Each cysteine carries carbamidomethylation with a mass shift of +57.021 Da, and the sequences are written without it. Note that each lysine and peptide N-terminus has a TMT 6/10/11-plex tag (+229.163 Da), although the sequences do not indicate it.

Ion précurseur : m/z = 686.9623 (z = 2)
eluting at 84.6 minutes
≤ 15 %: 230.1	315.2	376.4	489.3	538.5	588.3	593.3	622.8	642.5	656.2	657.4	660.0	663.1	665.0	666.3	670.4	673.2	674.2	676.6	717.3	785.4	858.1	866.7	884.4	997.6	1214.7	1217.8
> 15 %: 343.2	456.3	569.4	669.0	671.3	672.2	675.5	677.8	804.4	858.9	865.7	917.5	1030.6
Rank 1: LIISEVLK (99%)
Explained intensity: 41%
Bonds covered: 7 of 7
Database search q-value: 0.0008
Source protein: Protein mono-ADP-ribosyltransferase PARP14 (Parp14, Q2EMV9)
Residues: 1159-1166
Organism: Mus musculus
Measured neutral mass: 1371.910 Da
Order not shown by the fragments: none
Peak annotations:
ion	m/z
a(1)+	315.2
b(1)+	343.2
y(1)+	376.4
b(2)+	456.3
y(2)+	489.3
b(3)+	569.4
y(3)+	588.3
precursor-H2O++	677.8
y(4)+	717.3
b(5)+	785.4
y(5)+	804.4
b(6)+	884.4
y(6)+	917.5
b(7)+	997.6
y(7)+	1030.6

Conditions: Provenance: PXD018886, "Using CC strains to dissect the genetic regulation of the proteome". The sample was prepared from Mus musculus. Recorded for this sample: material: liver; strain: Collaborative Cross inbred strains (mixed); mixed: 10 Collaborative Cross mice of both sexes plus pooled reference channel. Digestion protease: trypsin. MS2 spectra: CID, acquired on Orbitrap Fusion Lumos. Fragment tolerance: 0.5 m/z.